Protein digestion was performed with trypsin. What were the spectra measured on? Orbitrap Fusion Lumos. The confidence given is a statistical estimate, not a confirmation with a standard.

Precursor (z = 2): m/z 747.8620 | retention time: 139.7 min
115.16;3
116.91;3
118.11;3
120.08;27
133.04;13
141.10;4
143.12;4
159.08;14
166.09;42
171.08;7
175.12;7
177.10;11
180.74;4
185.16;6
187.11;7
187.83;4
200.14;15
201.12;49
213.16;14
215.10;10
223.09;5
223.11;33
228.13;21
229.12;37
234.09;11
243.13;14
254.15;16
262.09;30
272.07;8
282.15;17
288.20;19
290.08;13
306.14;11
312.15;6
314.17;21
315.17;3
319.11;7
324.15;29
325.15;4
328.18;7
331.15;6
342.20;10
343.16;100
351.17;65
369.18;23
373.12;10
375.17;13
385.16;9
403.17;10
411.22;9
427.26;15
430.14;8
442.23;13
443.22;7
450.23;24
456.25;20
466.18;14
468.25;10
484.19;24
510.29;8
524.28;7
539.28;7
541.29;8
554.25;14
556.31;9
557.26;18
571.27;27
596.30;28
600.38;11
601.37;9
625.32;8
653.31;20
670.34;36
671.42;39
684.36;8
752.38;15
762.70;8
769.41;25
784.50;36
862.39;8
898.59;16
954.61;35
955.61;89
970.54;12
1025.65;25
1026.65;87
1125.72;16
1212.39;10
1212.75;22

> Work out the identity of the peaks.
166.09 (y1 +F), 223.11 (y2 +G), 324.15 (y3 +T), 484.19 (y4 +C[Carbamidomethyl]), 229.12 (b2 +DL), 343.16 (b3 +N), 456.25 (b4 +I), 571.27 (b5 +D), 670.34 (b6 +V), 769.41 (b7 +V), 306.14 (y3-18), 466.18 (y4-18), 325.15 (b3-18), 554.25 (b5-17), 653.31 (b6-17), 752.38 (b7-17), 201.12 (a2), 315.17 (a3), 314.17 (int. DVV), 319.11 (int. C[Carbamidomethyl]TG), 342.20 (int. VLE), 385.16 (int. LEC[Carbamidomethyl]-18), 403.17 (int. LEC[Carbamidomethyl]), 427.26 (int. IDVV), 442.23 (int. NIDV), 120.08 (immonium F), 133.04 (immonium C(cam))

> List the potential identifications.
DLNIDVVLEC[Carbamidomethyl]TGF
Estimated probability: 0.99
Other possibilities: none in contention

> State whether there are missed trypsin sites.
None were missed.